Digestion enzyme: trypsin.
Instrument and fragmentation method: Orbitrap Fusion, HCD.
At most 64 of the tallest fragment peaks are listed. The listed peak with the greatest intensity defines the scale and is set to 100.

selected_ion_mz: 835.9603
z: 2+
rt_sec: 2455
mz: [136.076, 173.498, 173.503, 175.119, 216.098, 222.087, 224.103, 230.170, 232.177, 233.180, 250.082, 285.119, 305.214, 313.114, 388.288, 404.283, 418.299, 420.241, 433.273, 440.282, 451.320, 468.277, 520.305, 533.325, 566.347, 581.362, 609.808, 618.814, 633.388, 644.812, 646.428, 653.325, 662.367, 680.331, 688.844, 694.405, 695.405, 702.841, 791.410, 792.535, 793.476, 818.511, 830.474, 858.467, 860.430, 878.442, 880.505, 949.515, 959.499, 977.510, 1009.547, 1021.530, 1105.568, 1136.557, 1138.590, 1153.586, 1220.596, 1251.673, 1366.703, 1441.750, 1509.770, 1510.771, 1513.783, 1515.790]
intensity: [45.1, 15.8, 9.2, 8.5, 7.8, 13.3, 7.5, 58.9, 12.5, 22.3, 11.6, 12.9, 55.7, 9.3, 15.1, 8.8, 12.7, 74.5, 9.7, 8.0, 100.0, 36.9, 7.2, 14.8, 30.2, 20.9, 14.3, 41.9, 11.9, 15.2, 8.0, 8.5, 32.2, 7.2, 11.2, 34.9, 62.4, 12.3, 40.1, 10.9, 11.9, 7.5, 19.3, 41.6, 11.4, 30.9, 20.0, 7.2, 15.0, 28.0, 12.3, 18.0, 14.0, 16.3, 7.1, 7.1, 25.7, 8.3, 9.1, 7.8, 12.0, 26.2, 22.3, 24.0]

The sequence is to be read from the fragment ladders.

Precursor m/z 835.9603, charge 2+, neutral mass 1669.906 Da.

With water plus a proton (19.018) as the starting point, the y ladder from the C-terminus reads:
y1 451.320: +432.302 = K(+304.21)
y2 566.347: +115.027 = D
y3 694.405: +128.058 = Q
y4 793.476: +99.071 = V
y5 880.505: +87.029 = S
y6 1009.547: +129.042 = E
y7 1138.590: +129.043 = E
y8 1251.673: +113.083 = L/I
Whole peptide (MH+) minus the last y ion: 419.24 = D with the terminal +304.21

b series, reading in from the N-terminus, initial value a proton (1.007):
b1 420.241: +419.234 = D with the terminal +304.21
b2 533.325: +113.084 = L/I
b3 662.367: +129.042 = E
b4 791.410: +129.043 = E
b5 878.442: +87.032 = S
b6 977.510: +99.068 = V
b7 1105.568: +128.058 = Q
b8 1220.596: +115.028 = D
Subtract the last b ion from the whole peptide (MH+, less water): 432.31 = K(+304.21)

The assignment is [+304.2071]-DLEESVQDK[+304.2071], and calculation gives its mass as 1669.902 Da. The steps do not tell L from I, so the letters chosen there are not shown by the ladders.

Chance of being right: 99%
Marked peaks: 451.320: y1, 420.241: b1, 305.214: intact tag, 791.410: b4, 694.405: y3, 662.367: b3, 878.442: b5, 566.347: y2, 977.510: b6, 1220.596: b8, 880.505: y5, 959.499: b6-H2O, 533.325: b2, 1105.568: b7, 1009.547: y6, 793.476: y4, 860.430: b5-H2O, 1251.673: y8, 949.515: a6, 1138.590: y7